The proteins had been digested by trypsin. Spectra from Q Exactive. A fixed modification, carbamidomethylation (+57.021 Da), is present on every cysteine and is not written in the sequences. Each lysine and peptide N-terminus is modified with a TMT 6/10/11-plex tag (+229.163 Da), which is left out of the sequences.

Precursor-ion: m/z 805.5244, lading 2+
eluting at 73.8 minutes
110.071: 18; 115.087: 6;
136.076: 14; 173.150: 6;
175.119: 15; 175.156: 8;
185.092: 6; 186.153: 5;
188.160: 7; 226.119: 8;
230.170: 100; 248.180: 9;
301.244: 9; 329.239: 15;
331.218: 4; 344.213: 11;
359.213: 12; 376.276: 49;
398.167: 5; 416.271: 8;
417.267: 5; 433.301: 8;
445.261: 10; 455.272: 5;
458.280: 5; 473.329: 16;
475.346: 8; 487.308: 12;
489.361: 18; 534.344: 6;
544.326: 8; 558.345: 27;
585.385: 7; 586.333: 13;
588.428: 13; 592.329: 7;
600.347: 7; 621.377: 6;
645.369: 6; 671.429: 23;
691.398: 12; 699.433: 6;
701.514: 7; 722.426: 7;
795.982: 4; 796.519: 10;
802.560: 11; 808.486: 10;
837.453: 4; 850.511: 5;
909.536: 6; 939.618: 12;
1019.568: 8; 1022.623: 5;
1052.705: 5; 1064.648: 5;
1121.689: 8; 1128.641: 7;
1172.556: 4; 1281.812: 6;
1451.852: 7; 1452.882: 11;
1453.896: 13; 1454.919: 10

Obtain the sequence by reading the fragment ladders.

Charge 2+ and m/z 805.5244 put the neutral mass of the precursor at 1609.034 Da.

Start at 19.018 (water plus a proton) and follow the y series from the C-terminus:
y1 376.276: +357.258 = K(+229.16)
y2 489.361: +113.085 = L/I
y3 588.428: +99.067 = V
y4 701.514: +113.086 = L/I
y5 802.560: +101.046 = T
y6 939.618: +137.058 = H
y7 1052.705: +113.087 = L/I
y ion 1281.812: +229.107 = a gap, perhaps Q + T
Difference between MH+ and the last y ion: 328.23 = V with the terminal +229.16

b-ion ladder, read starting at the N-terminus, from a single proton (1.007):
b1 329.239: +328.232 = V with the terminal +229.16
b2 416.271: +87.032 = S
b3 487.308: +71.037 = A
b4 558.345: +71.037 = A
b5 671.429: +113.084 = L/I
b6 808.486: +137.057 = H
b7 909.536: +101.050 = T
b8 1022.623: +113.087 = L/I
b9 1121.689: +99.066 = V
The last b ion falls 470.34 short of MH+ minus water, which corresponds to a gap, perhaps K(+229.16) + L/I

The matching sequence is VSAALHTLVLK, which has a calculated mass of 1609.033 Da. Note that the steps do not separate L from I.

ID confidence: very strong, 99%
Assigned peaks: 230.170 (tag ion), 376.276 (y1), 558.345 (b4), 671.429 (b5), 489.361 (y2), 110.071 (imm. H), 329.239 (b1), 588.428 (y3), 939.618 (y6), 487.308 (b3), 802.560 (y5), 808.486 (b6), 796.519 (precursor-H2O++), 301.244 (a1), 416.271 (b2), 1121.689 (b9), 701.514 (y4), 909.536 (b7), 1281.812 (y10), 1052.705 (y7), 1022.623 (b8), 455.272 (b7++)
Likely co-fragmented peptide: FNTVITNPQGDYDTSTGK [z=3] - 433.301 (y2), 534.344 (y3), 592.329 (b3), 621.377 (y4), 691.398 (b4), 722.426 (y5), 837.453 (y6), 1019.568 (b7)